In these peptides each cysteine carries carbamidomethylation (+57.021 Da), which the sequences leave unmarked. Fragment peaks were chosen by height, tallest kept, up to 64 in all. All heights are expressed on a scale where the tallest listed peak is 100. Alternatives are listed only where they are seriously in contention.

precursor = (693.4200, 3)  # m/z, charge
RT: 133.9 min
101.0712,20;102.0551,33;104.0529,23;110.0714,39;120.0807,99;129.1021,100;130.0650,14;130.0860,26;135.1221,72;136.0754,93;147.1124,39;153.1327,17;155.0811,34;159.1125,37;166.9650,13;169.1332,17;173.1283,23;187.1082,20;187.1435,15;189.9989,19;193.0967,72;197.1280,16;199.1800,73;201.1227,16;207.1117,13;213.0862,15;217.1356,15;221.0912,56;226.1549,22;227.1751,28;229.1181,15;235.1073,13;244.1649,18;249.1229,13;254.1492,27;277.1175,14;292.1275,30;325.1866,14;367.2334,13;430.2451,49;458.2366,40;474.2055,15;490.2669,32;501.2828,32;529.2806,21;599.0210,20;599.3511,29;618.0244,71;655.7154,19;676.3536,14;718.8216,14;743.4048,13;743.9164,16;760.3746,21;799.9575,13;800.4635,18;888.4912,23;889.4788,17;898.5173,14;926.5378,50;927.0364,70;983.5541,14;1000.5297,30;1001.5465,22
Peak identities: 147.1124 -> y1 +K, 888.4912 -> y9, 501.2828 -> y10 2+ +L, 799.9575 -> y15 2+, 599.0210 -> y17 3+ +PV, 926.5378 -> y18 2+ +G, 618.0244 -> y18 3+, 655.7154 -> y19 3+ +L, 227.1751 -> b2 +LL, 129.1021 -> y1-H2O, 130.0860 -> y1-NH3, 187.1082 -> y2-NH3, 983.5541 -> y10-H2O, 199.1800 -> a2, 101.0712 -> imm Q, 102.0551 -> imm E, 599.3511 -> y17 3+ M+1, 800.4635 -> y15 2+ M+1, 927.0364 -> y18 2+ M+1
Leading candidate: LLGPVLVKQELGEARATVGK
Reliability: good
Mods: none; Molecular formula: C93H164N26O27; Theoretical neutral mass: 2077.2259 Da; Share of listed intensity explained: 36%; Bond coverage: 7 of 19; Observed mass: 2077.238 Da; Stretches of unproven order: P4-V5, L6-E10, G12-G19

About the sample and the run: Sample species: Homo sapiens. Cleavage enzyme: trypsin. Fragmentation mode: HCD.